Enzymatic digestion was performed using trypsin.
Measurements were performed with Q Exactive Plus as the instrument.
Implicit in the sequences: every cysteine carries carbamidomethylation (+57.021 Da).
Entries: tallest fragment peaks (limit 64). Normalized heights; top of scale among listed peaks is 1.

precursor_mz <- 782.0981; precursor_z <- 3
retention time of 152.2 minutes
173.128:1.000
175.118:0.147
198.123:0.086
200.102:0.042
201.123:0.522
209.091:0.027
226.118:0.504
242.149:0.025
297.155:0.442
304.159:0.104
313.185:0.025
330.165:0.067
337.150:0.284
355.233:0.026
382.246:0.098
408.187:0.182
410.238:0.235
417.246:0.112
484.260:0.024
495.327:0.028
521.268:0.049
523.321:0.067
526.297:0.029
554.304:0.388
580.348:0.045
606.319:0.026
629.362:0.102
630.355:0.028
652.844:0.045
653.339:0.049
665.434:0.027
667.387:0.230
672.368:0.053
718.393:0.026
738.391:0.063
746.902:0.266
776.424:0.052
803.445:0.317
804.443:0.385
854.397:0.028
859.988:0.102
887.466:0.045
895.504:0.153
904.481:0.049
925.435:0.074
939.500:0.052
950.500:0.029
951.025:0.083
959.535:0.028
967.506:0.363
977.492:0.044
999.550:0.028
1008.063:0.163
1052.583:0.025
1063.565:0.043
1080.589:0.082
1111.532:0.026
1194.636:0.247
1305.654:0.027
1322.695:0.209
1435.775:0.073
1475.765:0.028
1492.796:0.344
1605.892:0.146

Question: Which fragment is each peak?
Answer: 175.118 y1 +R, 304.159 y2 +E, 417.246 y3 +L, 554.304 y4 +H, 667.387 y5 +L, 804.443 y6 +H, 967.506 y7 +Y, 484.260 y7++, 1080.589 y8 +L, 1194.636 y9 +N, 1322.695 y10 +Q, 1435.775 y11 +L, 718.393 y11++, 1492.796 y12 +G, 746.902 y12++, 1605.892 y13 +L, 803.445 y13++, 859.988 y14++ +L, 895.504 y15++ +A, 959.535 y16++ +Q, 1008.063 y17++ +P, 201.123 b2 +SL, 330.165 b3 +E, 1063.565 y8-NH3, 1305.654 y10-NH3, 652.844 y10-H2O++, 653.339 y10-NH3++, 1475.765 y12-NH3, 738.391 y12-NH3++, 951.025 y16-NH3++, 999.550 y17-NH3++, 173.128 a2, 776.424 p-NH3+++, 198.123 internal PQ-CO, 200.102 internal QA, 226.118 internal PQ, 242.149 internal LQ, 297.155 internal PQA, 313.185 internal QAL, 355.233 internal ALLG, 410.238 internal PQAL, 523.321 internal PQALL, 580.348 internal PQALLG

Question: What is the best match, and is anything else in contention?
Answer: SLEPQALLGLQNLYHLHLER [0.99]